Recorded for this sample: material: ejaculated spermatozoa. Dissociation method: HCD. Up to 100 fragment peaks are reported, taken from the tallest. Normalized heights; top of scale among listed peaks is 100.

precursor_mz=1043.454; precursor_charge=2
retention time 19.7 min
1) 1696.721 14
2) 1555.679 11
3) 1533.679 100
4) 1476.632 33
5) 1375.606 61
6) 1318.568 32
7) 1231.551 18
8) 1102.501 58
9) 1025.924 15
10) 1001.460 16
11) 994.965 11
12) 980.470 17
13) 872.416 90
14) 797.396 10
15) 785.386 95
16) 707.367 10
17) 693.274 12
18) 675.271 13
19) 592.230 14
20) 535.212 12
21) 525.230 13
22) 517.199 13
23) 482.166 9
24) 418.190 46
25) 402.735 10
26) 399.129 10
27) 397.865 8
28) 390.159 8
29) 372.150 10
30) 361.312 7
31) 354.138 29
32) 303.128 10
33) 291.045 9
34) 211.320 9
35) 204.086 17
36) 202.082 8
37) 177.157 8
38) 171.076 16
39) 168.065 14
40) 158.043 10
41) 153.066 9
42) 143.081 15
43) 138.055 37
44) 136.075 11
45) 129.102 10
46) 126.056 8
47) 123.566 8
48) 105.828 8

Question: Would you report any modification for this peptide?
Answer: No, there is none to report.

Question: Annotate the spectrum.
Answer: 136.075 is imm. Y | 202.082 is b3 | 303.128 is b4 | 372.150 is b5-H2O | 390.159 is b5 | 418.190 is y5 | 535.212 is b6-H2O | 592.230 is b7-H2O | 693.274 is b8-H2O | 785.386 is y8 | 872.416 is y9 | 1001.460 is y10 | 1102.501 is y11 | 1231.551 is y12 | 1318.568 is y13 | 1375.606 is y14 | 1476.632 is y15 | 1533.679 is y16 | 1696.721 is y17

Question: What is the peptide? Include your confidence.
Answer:
#1 GGSTSYGTGSETESPRNPSSAG (0.99)

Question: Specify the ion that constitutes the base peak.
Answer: The peak at m/z 1533.679 is assigned to y16, which represents the last 16 residues (GTGSETESPRNPSSAG), charge 1+.